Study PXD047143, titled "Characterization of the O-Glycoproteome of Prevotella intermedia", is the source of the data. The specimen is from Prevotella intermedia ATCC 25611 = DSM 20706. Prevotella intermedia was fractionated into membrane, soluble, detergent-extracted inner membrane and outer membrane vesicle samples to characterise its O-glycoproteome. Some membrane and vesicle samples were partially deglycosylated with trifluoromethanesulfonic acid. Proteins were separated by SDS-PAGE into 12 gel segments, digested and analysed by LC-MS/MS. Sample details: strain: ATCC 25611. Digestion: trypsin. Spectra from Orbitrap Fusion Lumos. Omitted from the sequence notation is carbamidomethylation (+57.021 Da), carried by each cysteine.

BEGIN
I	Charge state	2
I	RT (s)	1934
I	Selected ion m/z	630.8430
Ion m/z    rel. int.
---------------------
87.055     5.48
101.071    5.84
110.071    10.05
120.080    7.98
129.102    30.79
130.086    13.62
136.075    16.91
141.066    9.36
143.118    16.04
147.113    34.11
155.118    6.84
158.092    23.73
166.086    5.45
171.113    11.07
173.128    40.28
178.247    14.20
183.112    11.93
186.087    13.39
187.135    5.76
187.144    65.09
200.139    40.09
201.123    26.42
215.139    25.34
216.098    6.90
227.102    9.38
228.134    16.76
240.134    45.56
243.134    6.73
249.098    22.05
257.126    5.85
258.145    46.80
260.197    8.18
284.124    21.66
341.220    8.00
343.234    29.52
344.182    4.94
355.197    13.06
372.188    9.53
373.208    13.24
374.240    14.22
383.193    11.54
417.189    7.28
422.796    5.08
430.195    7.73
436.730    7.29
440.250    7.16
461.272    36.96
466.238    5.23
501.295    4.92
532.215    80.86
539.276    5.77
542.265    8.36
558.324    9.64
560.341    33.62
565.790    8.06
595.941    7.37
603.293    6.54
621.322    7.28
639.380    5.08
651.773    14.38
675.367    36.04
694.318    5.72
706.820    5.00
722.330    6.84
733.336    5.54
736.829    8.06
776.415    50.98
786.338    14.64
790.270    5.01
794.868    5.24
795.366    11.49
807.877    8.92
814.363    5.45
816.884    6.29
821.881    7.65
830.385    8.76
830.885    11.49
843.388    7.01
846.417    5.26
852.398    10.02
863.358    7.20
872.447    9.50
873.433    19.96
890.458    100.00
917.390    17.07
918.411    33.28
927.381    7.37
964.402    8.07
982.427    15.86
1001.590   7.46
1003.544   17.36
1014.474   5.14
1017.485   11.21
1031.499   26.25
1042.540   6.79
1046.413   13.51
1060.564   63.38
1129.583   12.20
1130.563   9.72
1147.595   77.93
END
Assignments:
y1+ +K	147.113
y2+ +L	260.197
y3+ +N	374.240
y4+ +S	461.272
y5+ +V	560.341
y6+ +D	675.367
y7+ +T	776.415
y8+ +N	890.458
y9+ +L	1003.544
y10+ +G	1060.564
y11+ +S	1147.595
b2+ +IS	201.123
b3+ +G	258.145
y1-H2O+	129.102
y1-NH3+	130.086
y8-H2O+	872.447
y8-NH3+	873.433
y8-H2O++	436.730
y11-H2O+	1129.583
y11-NH3+	1130.563
y11-NH3++	565.790
b2-H2O+	183.112
b3-H2O+	240.134
a2+	173.128
int GL-CO	143.118
int GL	171.113
int LN-CO	200.139
int NT	216.098
int LN	228.134
int SGLN	372.188
int NTDV	430.195
imm(N)	87.055
Rank 1: ISGLNTDVSNLK (prob. 99%)
Modified residues: none
Elemental formula: C53H93N15O20
Theoretical neutral mass: 1259.6721 Da
Error: -0.5 ppm
Residues the ladder does not order: none